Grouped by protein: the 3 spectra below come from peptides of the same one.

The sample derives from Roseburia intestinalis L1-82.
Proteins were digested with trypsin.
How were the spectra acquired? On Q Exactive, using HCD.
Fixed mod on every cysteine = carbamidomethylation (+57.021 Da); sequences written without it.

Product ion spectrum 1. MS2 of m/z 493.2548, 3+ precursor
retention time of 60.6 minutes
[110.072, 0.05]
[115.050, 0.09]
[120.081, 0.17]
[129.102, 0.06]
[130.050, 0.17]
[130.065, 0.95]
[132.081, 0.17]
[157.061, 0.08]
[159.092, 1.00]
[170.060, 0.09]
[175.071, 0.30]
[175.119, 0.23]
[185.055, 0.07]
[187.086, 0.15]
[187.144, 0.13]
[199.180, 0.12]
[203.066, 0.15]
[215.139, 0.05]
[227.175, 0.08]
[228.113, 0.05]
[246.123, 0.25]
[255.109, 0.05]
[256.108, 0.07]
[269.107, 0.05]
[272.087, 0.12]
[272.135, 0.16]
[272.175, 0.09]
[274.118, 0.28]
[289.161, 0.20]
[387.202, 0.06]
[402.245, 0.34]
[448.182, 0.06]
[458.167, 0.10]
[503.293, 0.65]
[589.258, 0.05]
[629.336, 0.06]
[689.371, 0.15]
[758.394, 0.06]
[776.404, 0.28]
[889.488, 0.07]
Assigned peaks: 175.12 [y1] | 289.16 [y2] | 402.25 [y3] | 503.29 [y4] | 689.37 [y5] | 776.40 [y6] | 889.49 [y7] | 203.07 [b2] | 589.26 [b5] | 272.14 [y2-NH3] | 758.39 [y6-H2O] | 629.34 [y10-H2O++] | 185.06 [b2-H2O] | 272.09 [b3-H2O] | 458.17 [b4-H2O] | 175.07 [a2] | 187.14 [internal-TI-CO] | 199.18 [internal-LL-CO] | 215.14 [internal-TI] | 227.18 [internal-LL] | 246.12 [internal-SW-CO] | 256.11 [internal-SW-H2O] | 274.12 [internal-SW] | 387.20 [internal-SWL] | 159.09 [immonium W]
Peptide matches:
1. DSSWLLSWTINR (very strong, 99%)

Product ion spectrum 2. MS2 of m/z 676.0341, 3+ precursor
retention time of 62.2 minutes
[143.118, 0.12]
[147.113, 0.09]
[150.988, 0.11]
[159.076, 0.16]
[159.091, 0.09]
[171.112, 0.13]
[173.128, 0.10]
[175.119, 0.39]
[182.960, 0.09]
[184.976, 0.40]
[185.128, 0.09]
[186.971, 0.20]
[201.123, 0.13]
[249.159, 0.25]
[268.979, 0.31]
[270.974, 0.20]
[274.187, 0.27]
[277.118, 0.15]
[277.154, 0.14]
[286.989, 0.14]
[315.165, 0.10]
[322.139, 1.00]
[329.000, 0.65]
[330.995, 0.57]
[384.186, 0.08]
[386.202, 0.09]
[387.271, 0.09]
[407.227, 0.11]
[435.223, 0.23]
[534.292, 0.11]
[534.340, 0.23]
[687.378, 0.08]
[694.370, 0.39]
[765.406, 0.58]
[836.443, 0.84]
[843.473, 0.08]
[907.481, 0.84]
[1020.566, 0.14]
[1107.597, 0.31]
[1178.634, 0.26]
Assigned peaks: 175.12 [y1] | 274.19 [y2] | 387.27 [y3] | 534.34 [y4] | 694.37 [y5] | 765.41 [y6] | 836.44 [y7] | 907.48 [y8] | 1020.57 [y9] | 1107.60 [y10] | 1178.63 [y11] | 159.08 [b2] | 322.14 [b3] | 435.22 [b4] | 534.29 [b5] | 407.23 [a4] | 143.12 [internal-GL-CO] | 171.11 [internal-GL] | 173.13 [internal-SL-CO] | 185.13 [internal-LA] | 201.12 [internal-SL] | 249.16 [internal-YI-CO] | 277.15 [internal-YI] | 315.17 [internal-GSGL]
Peptide matches:
1. SAYIVGSGLASLAAACFLVR (very strong, 99%)

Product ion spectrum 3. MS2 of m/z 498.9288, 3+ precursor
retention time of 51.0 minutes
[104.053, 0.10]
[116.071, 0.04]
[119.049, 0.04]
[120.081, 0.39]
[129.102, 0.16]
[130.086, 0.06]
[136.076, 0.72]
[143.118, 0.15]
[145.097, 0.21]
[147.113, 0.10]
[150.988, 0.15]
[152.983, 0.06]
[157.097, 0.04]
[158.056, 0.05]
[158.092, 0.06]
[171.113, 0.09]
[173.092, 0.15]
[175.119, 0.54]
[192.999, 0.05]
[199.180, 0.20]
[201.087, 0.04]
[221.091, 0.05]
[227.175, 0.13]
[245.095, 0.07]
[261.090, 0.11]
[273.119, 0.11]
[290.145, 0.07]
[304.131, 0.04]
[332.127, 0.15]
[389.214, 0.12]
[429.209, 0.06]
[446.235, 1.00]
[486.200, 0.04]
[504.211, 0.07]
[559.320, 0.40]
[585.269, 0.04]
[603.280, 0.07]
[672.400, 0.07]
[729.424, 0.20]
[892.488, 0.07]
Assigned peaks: 175.12 [y1] | 290.15 [y2] | 389.21 [y3] | 446.24 [y4] | 559.32 [y5] | 672.40 [y6] | 729.42 [y7] | 892.49 [y8] | 173.09 [b2] | 304.13 [b3] | 504.21 [b5] | 603.28 [b6] | 158.09 [y1-NH3] | 273.12 [y2-NH3] | 429.21 [y4-NH3] | 486.20 [b5-H2O] | 585.27 [b6-H2O] | 145.10 [a2] | 129.10 [internal-GV-CO] | 143.12 [internal-AV-CO] | 157.10 [internal-GV] | 171.11 [internal-AV] | 199.18 [internal-LL-CO] | 201.09 [internal-EA] | 221.09 [internal-YG] | 227.18 [internal-LL] | 261.09 [internal-ME] | 332.13 [internal-AME] | 104.05 [immonium M] | 136.08 [immonium Y]
Peptide matches:
1. TAMEAVYGLLGVDR (very strong, 99%)

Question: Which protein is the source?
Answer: Oleate hydratase (RIL182_03351, C7G8R7).

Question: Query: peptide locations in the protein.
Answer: SAYIVGSGLASLAAACFLVR (87-106), DSSWLLSWTINR (448-459), TAMEAVYGLLGVDR (578-591).

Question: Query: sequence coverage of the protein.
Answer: 7% coverage, from 46 of 660 residues.